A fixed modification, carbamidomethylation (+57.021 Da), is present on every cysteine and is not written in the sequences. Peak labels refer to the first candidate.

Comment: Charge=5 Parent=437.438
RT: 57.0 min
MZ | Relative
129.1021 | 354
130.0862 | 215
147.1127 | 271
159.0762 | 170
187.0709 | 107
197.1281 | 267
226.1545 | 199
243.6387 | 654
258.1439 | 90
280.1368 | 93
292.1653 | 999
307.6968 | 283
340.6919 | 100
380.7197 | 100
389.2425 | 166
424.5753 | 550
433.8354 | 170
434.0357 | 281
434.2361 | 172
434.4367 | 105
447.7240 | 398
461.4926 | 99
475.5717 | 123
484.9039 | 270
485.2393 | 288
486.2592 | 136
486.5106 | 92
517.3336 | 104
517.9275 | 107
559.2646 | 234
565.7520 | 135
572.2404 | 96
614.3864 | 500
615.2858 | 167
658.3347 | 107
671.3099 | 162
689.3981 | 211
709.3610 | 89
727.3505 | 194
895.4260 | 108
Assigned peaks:
147.1127  y1 +K
389.2425  y3 +LE
517.3336  y4 +K
614.3864  y5 +P
307.6968  y5^2+
424.5753  y10^3+
129.1021  y1-H2O
130.0862  y1-NH3
258.1439  y2-H2O
709.3610  b6-NH3
895.4260  b8-NH3
447.7240  b8-H2O^2+
727.3505  b12-NH3^2+
433.8354  p-H2O^5+
434.0357  p-NH3^5+
559.2646  int. LRCE
434.2361  p-NH3^5+ iso1
434.4367  p-NH3^5+ iso2
Interpretation: QLVRDNADLRCEVPKLEK
Confidence in the match: 0.90
Theoretical neutral mass: 2182.1528 Da
Intensity explained: 48%
Backbone bonds with an ion: 5 of 17
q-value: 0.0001
Source protein: Kinesin-like protein (LOC113504608, A0A7E5WR31)
Protein's organism: Trichoplusia ni

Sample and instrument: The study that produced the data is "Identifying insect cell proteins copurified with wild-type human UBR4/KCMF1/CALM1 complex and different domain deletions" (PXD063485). Organism(s): Trichoplusia ni. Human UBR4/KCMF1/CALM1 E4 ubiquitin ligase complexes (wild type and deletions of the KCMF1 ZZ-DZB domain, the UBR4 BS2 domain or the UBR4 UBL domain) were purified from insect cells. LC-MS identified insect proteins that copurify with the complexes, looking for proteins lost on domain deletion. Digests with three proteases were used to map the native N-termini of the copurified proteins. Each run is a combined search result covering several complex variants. Sample conditions: strain: High Five cells; material: purified recombinant human UBR4/KCMF1/CALM1 complex with copurified insect proteins; extract: HisTrap affinity and size-exclusion purification. Protein digestion was performed with trypsin. Instrument: Orbitrap Exploris 480, HCD.